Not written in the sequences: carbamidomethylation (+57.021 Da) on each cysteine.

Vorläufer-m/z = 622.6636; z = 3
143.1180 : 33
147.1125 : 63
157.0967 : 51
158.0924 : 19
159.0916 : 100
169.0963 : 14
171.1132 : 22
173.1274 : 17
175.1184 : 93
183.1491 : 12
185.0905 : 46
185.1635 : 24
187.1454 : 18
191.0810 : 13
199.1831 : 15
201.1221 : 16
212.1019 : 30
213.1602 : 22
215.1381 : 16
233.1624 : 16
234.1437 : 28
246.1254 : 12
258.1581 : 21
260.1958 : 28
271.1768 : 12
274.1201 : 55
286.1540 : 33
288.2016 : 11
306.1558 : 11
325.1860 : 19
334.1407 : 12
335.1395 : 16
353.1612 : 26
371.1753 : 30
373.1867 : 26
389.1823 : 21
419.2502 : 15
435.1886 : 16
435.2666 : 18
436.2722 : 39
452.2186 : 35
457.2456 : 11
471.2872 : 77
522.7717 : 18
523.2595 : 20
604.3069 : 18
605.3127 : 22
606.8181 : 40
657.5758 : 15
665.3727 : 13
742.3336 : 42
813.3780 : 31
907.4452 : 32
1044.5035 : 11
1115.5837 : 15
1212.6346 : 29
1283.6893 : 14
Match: PSWVLAPAHCYLPNLK
Confidence in the match: very high, 99%
Alternative assignments: none found
Mods: only the fixed ones | Molecular formula: C88H132N22O21S | Organism: Homo sapiens
Fragment assignments:
  147.1125 y1
  157.0967 a2
  159.0916 imm W
  185.0905 b2
  260.1958 y2
  306.1558 int(PAH)
  353.1612 b3-H2O
  371.1753 b3
  373.1867 int(SWV)
  471.2872 y4
  522.7717 y8++
  606.8181 y10++
  742.3336 int(PAHCYL)
  1115.5837 y9
  1212.6346 y10
  1283.6893 y11

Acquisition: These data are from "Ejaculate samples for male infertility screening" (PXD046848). Taxonomy: Homo sapiens. The sample: material: spermatozoa; clinical group: healthy normozoospermic fertile. The protein sample was treated with trypsin for digestion. Which instrument? Q Exactive HF.